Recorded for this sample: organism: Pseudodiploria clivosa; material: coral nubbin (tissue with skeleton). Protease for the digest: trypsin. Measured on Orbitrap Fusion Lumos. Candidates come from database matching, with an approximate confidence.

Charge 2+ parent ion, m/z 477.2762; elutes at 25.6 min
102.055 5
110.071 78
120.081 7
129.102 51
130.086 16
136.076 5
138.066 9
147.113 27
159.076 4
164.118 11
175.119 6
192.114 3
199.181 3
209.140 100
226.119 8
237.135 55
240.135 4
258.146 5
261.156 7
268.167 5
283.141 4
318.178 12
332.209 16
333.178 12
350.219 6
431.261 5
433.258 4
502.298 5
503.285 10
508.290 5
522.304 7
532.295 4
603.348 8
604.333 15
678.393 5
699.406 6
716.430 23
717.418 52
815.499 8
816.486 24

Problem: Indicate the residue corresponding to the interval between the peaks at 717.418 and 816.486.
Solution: The difference is 99.068, which corresponds to valine (V), residue mass 99.068.

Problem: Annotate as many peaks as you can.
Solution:
147.11 → y1 +K
333.18 → y3 +GE
503.29 → y5 +GL
604.33 → y6 +T
717.42 → y7 +L
816.49 → y8 +V
237.14 → b2 +HV
350.22 → b3 +L
508.29 → b5 +TG
678.39 → b7 +LG
129.10 → y1-18
130.09 → y1-17
258.15 → y2-18
699.41 → y7-18
332.21 → b3-18
433.26 → b4-18
209.14 → a2
159.08 → int TG
102.06 → Imm-E
110.07 → Imm-H

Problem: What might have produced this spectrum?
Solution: HVLTGLGEK [very high]